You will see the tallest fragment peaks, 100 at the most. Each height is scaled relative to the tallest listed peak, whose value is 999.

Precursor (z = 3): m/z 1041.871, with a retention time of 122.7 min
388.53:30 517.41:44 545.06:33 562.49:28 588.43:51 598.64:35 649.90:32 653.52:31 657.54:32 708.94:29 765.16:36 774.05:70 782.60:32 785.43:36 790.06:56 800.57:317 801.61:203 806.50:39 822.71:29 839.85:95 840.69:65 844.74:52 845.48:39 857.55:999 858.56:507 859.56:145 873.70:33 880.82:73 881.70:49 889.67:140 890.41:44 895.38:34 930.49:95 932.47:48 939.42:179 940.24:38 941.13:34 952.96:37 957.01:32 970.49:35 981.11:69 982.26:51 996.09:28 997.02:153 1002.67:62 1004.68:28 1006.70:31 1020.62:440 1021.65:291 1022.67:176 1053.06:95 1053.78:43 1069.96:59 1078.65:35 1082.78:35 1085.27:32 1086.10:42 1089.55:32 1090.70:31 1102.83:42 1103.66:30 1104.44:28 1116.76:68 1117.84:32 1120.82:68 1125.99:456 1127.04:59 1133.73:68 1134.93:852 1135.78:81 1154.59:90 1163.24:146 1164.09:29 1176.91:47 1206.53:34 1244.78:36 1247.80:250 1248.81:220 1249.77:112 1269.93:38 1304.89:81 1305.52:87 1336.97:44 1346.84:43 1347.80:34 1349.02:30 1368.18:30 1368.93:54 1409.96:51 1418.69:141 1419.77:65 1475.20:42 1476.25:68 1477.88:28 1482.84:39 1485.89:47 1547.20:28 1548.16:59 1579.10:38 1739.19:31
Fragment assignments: {"y4": 517.41, "y5 +A": 588.43, "y7 +PD": 800.57, "y8 +G": 857.55, "y9 +Y": 1020.62, "y10 +L": 1133.73, "y11 +N": 1247.80, "y12 +V": 1346.84, "b2 +EK[TMTpro]": 562.49, "b9": 1304.89, "b11(2+) +EL": 774.05, "b13(2+) +C[Carbamidomethyl]A": 889.67, "b14(2+) +V": 939.42, "b16(2+) +NL": 1053.06, "y7-H2O": 782.60, "y9-H2O": 1002.67, "b3-H2O": 657.54, "b14-H2O(2+) or b14-NH3(2+)": 930.49, "y7 13C": 801.61, "y8 13C": 858.56, "y9 13C": 1021.65, "y11 13C": 1248.81, "y12 13C": 1347.80}
Top hit: EK[TMTpro]ITAQSIEELC[Carbamidomethyl]AVNLYGPDAQVDR
Est. probability: 99%
Alternative assignments: n/a
PTMs: a TMTpro tag on K2 and carbamidomethylation on C12
Molecular formula: C128[13C]7H220N34[15N]2O46S
Monoisotopic mass: 3122.5879 Da
Intensity explained: 45%
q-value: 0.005
Protein match: DNA-dependent protein kinase catalytic subunit (PRKDC, P78527)
Organism: Homo sapiens
Observed mass: 3122.591 Da
Order taken from the database: E1-K2, I3-E9, E10-L11, C12-A13, P19-D20, Q22-R25

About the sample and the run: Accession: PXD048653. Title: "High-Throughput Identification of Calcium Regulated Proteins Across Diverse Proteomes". The specimen is from Homo sapiens. Experimental condition: strain: HEK293T; material: cell lysate, soluble fraction after heating; treatment: thermal gradient 42-62 °C (PISA). Protein cleavage by trypsin. MS2 spectra: CID, acquired on Orbitrap Eclipse. Expect fragment mass errors of up to 0.5 m/z.